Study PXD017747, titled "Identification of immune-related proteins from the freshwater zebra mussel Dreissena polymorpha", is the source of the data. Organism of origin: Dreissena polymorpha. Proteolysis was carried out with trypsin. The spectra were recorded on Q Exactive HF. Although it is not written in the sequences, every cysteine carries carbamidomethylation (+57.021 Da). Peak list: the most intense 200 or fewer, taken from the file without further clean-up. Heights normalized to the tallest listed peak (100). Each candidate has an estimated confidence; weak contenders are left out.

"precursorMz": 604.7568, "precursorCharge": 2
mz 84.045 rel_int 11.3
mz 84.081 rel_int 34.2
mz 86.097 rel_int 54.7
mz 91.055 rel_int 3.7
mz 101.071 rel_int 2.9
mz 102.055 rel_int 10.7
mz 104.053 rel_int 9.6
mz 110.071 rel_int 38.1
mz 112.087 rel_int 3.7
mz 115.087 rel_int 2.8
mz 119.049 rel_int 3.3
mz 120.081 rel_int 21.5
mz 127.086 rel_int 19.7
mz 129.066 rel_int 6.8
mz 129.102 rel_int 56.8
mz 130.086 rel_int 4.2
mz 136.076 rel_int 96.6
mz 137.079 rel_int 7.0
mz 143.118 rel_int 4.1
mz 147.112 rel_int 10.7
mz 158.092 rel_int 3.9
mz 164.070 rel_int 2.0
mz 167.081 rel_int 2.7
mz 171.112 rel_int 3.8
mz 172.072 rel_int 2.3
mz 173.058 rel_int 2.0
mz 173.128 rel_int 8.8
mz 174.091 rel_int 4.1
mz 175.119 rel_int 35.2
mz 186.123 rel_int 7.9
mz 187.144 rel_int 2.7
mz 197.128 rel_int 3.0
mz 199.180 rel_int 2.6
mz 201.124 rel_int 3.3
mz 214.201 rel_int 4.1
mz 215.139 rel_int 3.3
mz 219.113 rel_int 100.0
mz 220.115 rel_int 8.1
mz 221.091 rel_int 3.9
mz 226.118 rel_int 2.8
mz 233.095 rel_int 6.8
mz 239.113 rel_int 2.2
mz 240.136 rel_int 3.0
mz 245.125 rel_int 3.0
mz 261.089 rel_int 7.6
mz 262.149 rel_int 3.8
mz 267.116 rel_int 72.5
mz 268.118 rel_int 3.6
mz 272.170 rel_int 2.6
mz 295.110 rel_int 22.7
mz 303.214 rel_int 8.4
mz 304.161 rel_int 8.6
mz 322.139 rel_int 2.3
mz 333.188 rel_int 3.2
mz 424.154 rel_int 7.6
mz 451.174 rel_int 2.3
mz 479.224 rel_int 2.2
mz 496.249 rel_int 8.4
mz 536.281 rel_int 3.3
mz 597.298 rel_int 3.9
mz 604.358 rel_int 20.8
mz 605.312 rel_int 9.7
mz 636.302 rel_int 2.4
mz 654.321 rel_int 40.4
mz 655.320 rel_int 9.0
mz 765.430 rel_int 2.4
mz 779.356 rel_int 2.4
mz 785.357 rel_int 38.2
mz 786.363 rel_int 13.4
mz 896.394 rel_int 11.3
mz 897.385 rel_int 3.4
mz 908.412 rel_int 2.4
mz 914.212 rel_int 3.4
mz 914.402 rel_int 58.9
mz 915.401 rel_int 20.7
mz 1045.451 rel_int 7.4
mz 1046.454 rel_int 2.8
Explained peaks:
- 175.119: y1 +R
- 262.149: y2 +S
- 333.188: y3 +A
- 496.249: y4 +Y
- 597.298: y5 +T
- 654.321: y6 +G
- 785.357: y7 +M
- 914.402: y8 +E
- 1045.451: y9 +M
- 295.110: b2 +YM
- 424.154: b3 +E
- 158.092: y1-NH3
- 245.125: y2-NH3
- 479.224: y4-NH3
- 636.302: y6-H2O
- 896.394: y8-H2O
- 897.385: y8-NH3
- 267.116: a2
- 233.095: internal-ME-CO
- 261.089: internal-ME
- 322.139: internal-GTY
- 84.045: Imm-E-H2O
- 102.055: Imm-E
- 104.053: Imm-M
- 112.087: Imm-R-NH3
- 136.076: Imm-Y
- 137.079: Imm-Y M+1
- 268.118: a2 M+1
- 655.320: y6 M+1
- 786.363: y7 M+1
- 915.401: y8 M+1
- 1046.454: y9 M+1
Call: YMEMGTYASR
Assignment confidence: very high
Bonds covered: 9 of 9 | Taxon: Dreissena polymorpha